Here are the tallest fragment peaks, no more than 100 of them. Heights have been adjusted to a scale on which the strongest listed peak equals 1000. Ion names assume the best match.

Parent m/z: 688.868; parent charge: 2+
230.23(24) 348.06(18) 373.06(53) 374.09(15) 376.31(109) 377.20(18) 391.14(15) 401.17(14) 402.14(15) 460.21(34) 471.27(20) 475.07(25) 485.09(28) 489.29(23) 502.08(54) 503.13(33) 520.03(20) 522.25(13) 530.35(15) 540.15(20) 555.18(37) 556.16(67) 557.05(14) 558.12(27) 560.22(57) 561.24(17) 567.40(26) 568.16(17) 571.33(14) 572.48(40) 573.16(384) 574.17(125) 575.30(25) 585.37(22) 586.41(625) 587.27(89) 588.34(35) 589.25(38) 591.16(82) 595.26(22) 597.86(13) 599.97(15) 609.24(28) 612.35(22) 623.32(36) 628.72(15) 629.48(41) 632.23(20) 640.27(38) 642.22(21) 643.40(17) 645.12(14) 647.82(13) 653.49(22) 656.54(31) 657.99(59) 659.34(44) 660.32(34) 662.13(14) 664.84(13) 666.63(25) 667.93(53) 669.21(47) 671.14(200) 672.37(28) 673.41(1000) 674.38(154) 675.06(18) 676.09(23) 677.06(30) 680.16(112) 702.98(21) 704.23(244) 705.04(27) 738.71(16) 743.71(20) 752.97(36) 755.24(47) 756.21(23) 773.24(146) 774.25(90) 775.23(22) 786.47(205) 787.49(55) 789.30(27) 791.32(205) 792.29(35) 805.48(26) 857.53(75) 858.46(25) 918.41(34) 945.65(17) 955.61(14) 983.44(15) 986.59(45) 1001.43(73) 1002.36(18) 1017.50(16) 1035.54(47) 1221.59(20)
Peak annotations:
y4	673.41
y3	586.41
b5-H2O	573.16
b6	704.23
b7	791.32
y5	786.47
y4 13C	674.38
b7-H2O	773.24
p-H2O(2+)	680.16
y1	376.31
y3 13C	587.27
b5	591.16
y6	857.53
b9	1001.43
y5 13C	787.49
b4-H2O	502.08
b3-H2O	373.06
y7	986.59
b7 13C	792.29
b6 13C	705.04
y6 13C	858.46
y2	489.29
b9 13C	1002.36
y1 13C	377.20
Best hit: ENM[Oxidation]EAISPLK[TMT6plex]
Probability: 99%
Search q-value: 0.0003 | Precursor neutral mass: 1375.721 Da

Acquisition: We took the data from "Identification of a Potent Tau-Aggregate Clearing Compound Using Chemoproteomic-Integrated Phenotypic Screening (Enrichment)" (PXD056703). The sample was obtained from Homo sapiens. The protease here was trypsin. Fragmentation: CID; instrument: Orbitrap Fusion Lumos. Fragment masses are of low resolution, good to about 0.5 m/z.